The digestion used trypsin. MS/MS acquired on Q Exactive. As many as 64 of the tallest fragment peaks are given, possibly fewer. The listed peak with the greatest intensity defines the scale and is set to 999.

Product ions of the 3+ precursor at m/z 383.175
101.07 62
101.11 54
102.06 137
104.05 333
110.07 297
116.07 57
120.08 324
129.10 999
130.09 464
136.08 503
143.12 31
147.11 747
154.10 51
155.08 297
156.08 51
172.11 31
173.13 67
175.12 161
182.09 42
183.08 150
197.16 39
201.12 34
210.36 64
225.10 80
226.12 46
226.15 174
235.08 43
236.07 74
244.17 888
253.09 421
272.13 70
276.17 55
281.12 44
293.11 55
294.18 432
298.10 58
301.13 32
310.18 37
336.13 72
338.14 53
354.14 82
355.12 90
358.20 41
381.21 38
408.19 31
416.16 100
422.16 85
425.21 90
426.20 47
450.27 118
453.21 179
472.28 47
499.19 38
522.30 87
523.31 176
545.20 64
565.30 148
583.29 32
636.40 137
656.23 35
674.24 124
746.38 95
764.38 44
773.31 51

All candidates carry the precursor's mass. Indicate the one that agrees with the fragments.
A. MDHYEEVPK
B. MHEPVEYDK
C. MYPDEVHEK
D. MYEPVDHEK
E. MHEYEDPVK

The answer is A, MDHYEEVPK. Tally of matched b and y ions: 4 for A, 1 for B, 1 for C, 1 for D and 1 for E.

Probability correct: 98%
What each peak is: 101.11 immonium K; 102.06 immonium E; 104.05 immonium M; 110.07 immonium H; 129.10 y1-H2O; 130.09 y1-NH3; 136.08 immonium Y; 147.11 y1; 226.15 y2-H2O; 244.17 y2; 416.16 int. DHY; 422.16 int. YEE; 472.28 y4; 545.20 int. DHYE; 746.38 y6-H2O; 764.38 y6